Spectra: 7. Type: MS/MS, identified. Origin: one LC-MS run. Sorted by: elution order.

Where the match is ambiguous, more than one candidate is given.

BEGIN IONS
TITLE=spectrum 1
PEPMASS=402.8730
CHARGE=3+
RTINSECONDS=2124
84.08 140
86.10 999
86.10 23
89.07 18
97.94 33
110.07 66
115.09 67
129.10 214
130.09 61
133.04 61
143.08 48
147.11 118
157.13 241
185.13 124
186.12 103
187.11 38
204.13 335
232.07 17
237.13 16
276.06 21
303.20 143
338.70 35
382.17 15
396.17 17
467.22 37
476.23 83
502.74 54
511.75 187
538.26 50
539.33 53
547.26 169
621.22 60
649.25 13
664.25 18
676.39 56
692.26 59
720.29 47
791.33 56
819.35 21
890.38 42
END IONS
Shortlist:
1) IAAC[+57.0215]DHHVVGK, 99%
Assigned peaks:
- 86.10: Imm-L/I
- 204.13: y2
- 157.13: a2
- 129.10: y1-H2O
- 511.75: y9++
- 547.26: y10++
- 303.20: y3
- 84.08: Imm-K-NH3
- 185.13: b2
- 147.11: y1
- 186.12: y2-H2O
- 476.23: y8++
- 115.09: internal-AA-CO
- 110.07: Imm-H
- 130.09: y1-NH3
- 133.04: Imm-C(cam)
- 676.39: y6
- 502.74: y9-H2O++
- 539.33: y5
- 538.26: y10-H2O++
- 143.08: internal-AA
- 187.11: y2-NH3
- 467.22: y8-H2O++
- 338.70: y6++
- 276.06: internal-C[+57.0215]D
- 232.07: internal-AC[+57.0215]
- 237.13: internal-HV

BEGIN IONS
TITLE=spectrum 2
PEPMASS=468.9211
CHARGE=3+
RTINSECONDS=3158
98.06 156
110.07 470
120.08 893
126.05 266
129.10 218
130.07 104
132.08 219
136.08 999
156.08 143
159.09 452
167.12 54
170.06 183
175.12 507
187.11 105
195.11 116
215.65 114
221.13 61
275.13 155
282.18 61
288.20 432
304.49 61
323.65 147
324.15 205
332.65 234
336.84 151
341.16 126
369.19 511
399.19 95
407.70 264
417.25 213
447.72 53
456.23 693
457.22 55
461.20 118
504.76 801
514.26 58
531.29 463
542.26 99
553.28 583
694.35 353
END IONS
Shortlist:
1) VSLPPPPPEC[+57.0215]RR, 99%
Assigned peaks:
- 504.76: y8++
- 456.23: y7++
- 553.28: y9++
- 369.19: y9+++
- 175.12: y1
- 407.70: y6++
- 187.11: b2
- 399.19: y6-NH3++
- 282.18: b3-H2O
- 447.72: y7-NH3++

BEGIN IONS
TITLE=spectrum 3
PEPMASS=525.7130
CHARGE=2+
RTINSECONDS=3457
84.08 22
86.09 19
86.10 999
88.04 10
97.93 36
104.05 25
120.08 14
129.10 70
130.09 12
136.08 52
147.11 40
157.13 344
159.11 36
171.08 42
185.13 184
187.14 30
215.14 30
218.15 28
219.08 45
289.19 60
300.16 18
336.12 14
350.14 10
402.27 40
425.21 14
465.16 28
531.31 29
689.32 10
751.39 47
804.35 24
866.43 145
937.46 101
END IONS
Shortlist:
1) DMDTYSYR, 90%
Assigned peaks:
- 136.08: Imm-Y
- 219.08: a2
- 104.05: Imm-M
- 804.35: y6
- 425.21: y3
- 689.32: y5
- 88.04: a1
Likely also present: IADGYELAAK (2+), giving y1 147.11, b2 185.13, y2 218.15, y3 289.19, b3 300.16, y4 402.27, y5 531.31, y8 866.43, y9 937.46

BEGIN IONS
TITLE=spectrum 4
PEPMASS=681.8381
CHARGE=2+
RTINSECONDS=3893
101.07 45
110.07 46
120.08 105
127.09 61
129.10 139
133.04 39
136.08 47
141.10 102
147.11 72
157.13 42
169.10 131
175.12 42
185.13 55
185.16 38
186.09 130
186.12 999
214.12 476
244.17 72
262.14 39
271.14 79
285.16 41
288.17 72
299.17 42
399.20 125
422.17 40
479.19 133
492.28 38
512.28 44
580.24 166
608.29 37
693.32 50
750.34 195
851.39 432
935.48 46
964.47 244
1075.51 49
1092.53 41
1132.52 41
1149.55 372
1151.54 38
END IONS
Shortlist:
1) NVGQITGLTGC[+57.0215]DK, 99%
Assigned peaks:
- 186.12: a2
- 214.12: b2
- 851.39: y8
- 1149.55: y11
- 964.47: y9
- 750.34: y7
- 580.24: y5
- 129.10: y1-H2O
- 479.19: y4
- 186.09: internal-GQ
- 399.20: b4
- 271.14: b3
- 147.11: y1
- 693.32: y6
- 1075.51: y10-NH3
- 101.07: Imm-Q
- 512.28: b5
- 299.17: internal-GQI
- 1132.52: y11-NH3
- 285.16: internal-VGQ
- 1092.53: y10
- 422.17: y3
- 262.14: y2
- 133.04: Imm-C(cam)

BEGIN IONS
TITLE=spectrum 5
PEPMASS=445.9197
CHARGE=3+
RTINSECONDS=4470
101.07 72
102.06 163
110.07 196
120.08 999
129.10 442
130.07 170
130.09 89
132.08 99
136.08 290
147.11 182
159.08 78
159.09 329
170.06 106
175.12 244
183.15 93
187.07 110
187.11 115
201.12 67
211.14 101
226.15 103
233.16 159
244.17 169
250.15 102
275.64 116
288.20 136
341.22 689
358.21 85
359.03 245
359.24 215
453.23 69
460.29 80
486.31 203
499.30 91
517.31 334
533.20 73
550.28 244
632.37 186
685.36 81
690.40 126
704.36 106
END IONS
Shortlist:
1) KPLFFGEGTALR, 99%
Assigned peaks:
- 120.08: Imm-F
- 517.31: y5
- 175.12: y1
- 359.24: y3
- 486.31: b4
- 102.06: Imm-E
- 288.20: y2
- 690.40: b6
- 226.15: b2
- 250.15: y5-H2O++
- 499.30: y5-H2O
- 358.21: internal-PLF
- 685.36: y7-H2O
- 460.29: y4

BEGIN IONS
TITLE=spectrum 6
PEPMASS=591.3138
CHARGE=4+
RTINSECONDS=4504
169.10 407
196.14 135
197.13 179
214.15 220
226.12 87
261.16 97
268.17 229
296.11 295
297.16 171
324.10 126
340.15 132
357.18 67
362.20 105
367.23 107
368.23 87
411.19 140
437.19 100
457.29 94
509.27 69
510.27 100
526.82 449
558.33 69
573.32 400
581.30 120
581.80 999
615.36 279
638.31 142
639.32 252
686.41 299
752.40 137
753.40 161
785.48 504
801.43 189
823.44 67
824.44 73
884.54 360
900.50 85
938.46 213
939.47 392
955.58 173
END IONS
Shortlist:
1) C[+57.0215]YLAMKEDKPLIVWGTGKPR, 90%
Assigned peaks:
- 296.11: a2
- 615.36: y6
- 801.43: y7
- 324.10: b2
- 437.19: b3
- 457.29: y4
- 900.50: y8
- 558.33: y5

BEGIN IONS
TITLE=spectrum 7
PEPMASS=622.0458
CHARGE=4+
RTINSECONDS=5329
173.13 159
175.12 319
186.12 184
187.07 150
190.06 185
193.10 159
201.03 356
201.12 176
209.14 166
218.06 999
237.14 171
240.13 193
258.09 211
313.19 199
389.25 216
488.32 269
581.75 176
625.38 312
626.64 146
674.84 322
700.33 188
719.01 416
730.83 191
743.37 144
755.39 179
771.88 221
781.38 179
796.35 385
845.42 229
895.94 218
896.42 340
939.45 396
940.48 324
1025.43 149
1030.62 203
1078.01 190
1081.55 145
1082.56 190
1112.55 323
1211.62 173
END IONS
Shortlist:
1) HKAELDSIMNALHEYC[+57.0215]ANSGPK, 90%
Assigned peaks:
- 796.35: y14++
- 730.83: y13++
- 781.38: b7
- 581.75: y10++
- 1025.43: y9

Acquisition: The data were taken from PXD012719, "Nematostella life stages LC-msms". Species: Nematostella vectensis. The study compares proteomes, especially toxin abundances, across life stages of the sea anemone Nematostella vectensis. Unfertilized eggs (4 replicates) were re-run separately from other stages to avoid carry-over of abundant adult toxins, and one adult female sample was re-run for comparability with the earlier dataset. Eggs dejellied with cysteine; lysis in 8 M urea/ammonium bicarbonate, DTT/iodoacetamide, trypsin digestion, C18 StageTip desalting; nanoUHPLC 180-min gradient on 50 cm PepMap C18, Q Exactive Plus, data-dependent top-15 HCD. The protease used was trypsin. Peptides were fragmented with HCD.